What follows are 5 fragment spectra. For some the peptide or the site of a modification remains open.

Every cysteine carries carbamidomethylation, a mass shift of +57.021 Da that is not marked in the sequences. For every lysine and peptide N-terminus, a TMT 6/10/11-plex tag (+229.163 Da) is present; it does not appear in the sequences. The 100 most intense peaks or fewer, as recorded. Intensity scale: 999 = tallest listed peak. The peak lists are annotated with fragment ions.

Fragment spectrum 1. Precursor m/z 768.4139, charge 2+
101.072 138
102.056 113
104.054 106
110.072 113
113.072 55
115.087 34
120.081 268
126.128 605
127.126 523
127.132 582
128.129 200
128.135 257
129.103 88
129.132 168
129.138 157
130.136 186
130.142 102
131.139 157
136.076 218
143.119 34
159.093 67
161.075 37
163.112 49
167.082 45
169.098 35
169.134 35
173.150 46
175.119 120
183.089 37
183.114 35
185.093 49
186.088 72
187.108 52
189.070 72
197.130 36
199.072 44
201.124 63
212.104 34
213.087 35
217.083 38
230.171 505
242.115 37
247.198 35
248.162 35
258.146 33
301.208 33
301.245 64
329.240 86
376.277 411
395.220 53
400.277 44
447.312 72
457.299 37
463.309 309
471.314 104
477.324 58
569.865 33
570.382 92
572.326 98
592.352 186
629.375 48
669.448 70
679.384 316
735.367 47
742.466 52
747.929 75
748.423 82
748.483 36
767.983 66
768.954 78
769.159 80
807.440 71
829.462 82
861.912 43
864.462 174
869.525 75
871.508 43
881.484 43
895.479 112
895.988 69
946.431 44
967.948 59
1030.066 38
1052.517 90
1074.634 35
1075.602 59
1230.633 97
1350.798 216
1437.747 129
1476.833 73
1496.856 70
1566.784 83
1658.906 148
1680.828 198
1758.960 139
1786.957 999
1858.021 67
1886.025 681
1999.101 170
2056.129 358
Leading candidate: no reliable match

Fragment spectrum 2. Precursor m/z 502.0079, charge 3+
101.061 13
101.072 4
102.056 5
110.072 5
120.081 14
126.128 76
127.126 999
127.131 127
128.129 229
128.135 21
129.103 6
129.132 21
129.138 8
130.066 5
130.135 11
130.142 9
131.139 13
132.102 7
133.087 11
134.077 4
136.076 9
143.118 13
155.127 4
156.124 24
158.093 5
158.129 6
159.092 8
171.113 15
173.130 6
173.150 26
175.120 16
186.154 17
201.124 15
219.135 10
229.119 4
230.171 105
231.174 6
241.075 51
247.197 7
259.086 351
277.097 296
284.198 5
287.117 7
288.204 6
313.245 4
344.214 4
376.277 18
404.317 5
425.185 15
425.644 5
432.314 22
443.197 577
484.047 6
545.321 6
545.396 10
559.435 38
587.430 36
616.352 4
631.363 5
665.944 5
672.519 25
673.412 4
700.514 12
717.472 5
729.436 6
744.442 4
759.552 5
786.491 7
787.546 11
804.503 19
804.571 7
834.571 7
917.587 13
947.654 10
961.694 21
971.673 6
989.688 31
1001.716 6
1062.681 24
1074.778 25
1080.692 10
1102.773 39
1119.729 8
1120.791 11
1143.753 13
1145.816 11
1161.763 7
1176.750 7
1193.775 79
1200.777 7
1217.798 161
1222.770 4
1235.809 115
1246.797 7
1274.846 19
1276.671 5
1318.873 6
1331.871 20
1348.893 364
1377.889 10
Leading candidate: none found

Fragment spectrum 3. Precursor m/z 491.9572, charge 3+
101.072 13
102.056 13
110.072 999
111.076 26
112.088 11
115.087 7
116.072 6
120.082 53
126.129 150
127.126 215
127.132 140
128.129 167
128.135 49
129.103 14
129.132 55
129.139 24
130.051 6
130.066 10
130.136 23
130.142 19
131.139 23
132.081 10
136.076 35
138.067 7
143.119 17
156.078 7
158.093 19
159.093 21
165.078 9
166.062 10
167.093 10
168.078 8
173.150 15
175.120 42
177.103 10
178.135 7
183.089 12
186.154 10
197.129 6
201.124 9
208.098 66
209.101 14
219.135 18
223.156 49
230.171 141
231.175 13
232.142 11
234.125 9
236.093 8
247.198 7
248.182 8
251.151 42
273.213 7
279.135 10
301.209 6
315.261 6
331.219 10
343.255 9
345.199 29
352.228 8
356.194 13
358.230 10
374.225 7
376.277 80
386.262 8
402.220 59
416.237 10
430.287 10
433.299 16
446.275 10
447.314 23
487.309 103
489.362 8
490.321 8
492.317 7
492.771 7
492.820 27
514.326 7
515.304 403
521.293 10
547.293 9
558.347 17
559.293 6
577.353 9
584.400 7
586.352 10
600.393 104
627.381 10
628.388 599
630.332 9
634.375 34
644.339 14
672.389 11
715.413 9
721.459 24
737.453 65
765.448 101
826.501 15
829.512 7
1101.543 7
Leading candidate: no reliable match

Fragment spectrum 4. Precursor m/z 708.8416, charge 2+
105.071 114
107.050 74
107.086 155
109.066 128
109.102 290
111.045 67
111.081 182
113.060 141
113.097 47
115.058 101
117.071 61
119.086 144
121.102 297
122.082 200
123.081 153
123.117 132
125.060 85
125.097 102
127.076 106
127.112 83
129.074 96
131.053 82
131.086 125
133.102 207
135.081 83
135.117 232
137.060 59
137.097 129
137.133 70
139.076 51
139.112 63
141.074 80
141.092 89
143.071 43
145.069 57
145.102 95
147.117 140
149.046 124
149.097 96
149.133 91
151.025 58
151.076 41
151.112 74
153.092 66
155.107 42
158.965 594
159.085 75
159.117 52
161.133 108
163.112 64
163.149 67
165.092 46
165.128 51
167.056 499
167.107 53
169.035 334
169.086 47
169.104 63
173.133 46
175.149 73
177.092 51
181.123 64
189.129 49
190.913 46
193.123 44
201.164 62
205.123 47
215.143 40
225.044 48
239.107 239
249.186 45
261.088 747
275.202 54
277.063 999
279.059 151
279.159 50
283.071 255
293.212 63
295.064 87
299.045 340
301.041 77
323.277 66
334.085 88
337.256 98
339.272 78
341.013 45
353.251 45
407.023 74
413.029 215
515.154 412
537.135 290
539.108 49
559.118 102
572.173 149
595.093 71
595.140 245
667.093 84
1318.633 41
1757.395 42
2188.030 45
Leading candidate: none found

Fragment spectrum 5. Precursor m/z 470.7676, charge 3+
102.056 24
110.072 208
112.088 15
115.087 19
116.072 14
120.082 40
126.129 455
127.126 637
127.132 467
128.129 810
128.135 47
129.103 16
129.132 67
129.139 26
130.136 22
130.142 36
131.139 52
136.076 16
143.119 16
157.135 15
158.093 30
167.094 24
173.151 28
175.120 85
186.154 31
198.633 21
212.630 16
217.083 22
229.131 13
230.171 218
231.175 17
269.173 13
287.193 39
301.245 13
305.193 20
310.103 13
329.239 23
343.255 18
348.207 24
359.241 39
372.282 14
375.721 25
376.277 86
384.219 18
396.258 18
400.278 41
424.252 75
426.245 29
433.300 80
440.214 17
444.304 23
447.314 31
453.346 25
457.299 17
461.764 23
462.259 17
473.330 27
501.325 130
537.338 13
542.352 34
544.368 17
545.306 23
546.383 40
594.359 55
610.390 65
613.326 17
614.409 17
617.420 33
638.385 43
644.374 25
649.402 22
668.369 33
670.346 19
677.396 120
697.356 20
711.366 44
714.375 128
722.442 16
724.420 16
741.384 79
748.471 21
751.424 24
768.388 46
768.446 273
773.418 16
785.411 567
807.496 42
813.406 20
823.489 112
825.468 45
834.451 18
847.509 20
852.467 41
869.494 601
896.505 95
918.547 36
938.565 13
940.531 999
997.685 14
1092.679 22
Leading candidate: none found

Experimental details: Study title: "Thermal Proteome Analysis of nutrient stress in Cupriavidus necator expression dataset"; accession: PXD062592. The biological source of the sample is Cupriavidus necator H16. The protease here was trypsin. Spectrometer: Q Exactive. Fragment peaks have been charge-reduced to 1+ wherever their charge could be determined.